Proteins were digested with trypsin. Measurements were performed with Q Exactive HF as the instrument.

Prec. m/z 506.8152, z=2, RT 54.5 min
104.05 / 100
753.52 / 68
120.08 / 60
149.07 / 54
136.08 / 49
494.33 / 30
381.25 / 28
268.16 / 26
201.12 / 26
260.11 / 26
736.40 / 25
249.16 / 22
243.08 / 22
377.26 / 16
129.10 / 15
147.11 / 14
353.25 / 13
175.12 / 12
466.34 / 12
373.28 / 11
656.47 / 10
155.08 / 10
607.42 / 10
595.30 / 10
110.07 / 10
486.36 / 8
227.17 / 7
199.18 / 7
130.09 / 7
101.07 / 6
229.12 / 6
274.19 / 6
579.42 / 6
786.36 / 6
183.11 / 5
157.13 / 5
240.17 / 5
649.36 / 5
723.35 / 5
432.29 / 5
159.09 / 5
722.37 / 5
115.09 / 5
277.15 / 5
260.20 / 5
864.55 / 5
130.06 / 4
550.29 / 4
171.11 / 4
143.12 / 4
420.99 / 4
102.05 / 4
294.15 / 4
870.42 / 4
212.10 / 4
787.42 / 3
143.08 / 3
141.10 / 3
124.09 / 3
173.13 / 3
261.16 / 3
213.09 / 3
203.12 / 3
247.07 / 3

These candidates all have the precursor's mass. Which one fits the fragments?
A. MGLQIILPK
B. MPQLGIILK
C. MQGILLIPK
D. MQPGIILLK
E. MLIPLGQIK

D, sequence MQPGIILLK. Matched b and y ions per candidate: 1 for A, 5 for B, 4 for C, 8 for D and 2 for E.

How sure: 0.99
Labelled peaks:
| m/z | ion |
|---|---|
| 104.05 | imm. M |
| 753.52 | y7 |
| 494.33 | int(PGIIL) |
| 381.25 | int(PGII) |
| 268.16 | int(PGI) |
| 260.11 | b2 |
| 243.08 | b2-NH3 |
| 377.26 | y7++ |
| 129.10 | y1-H2O |
| 147.11 | y1 |
| 373.28 | y3 |
| 656.47 | y6 |
| 607.42 | int(PGIILL) |
| 486.36 | y4 |
| 130.09 | y1-NH3 |
| 101.07 | imm. Q |
| 260.20 | y2 |
| 864.55 | y8-NH3 |